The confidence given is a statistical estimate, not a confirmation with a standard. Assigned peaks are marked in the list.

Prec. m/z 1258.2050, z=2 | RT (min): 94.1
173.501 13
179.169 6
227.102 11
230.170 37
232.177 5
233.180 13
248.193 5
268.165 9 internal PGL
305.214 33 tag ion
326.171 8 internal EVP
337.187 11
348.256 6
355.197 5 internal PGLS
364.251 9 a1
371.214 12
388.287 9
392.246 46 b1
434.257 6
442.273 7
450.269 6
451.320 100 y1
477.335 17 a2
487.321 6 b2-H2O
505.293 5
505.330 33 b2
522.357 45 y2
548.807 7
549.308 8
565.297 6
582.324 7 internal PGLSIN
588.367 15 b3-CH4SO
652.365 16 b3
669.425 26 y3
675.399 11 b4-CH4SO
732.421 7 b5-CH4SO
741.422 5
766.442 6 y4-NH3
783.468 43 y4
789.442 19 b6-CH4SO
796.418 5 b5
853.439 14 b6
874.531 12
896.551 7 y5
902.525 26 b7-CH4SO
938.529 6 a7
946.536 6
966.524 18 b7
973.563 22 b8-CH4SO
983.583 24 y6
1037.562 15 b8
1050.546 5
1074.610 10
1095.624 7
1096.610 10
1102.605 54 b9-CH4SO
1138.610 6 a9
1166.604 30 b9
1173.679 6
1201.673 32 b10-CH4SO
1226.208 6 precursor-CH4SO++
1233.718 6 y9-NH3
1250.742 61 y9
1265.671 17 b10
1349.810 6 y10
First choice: (+304.21)-SLM(+15.99)SGGLAEVPGLSINFAK(+304.21)
Estimated confidence: very high, 99%
Not ruled out: none close
Chemical formula: C100[13C]14H189N23[15N]4O33S
Monoisotopic mass: 2514.4013 Da
Precursor error: -2.3 ppm
Matched intensity: 78%
Backbone bonds with an ion: 15 of 18
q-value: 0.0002
Organism: Rattus norvegicus

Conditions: Derived from Rattus norvegicus. The sample: material: whole brain. Digestion of the proteins employed trypsin. The fragmentation method was HCD, and the measurements were made on Orbitrap Fusion.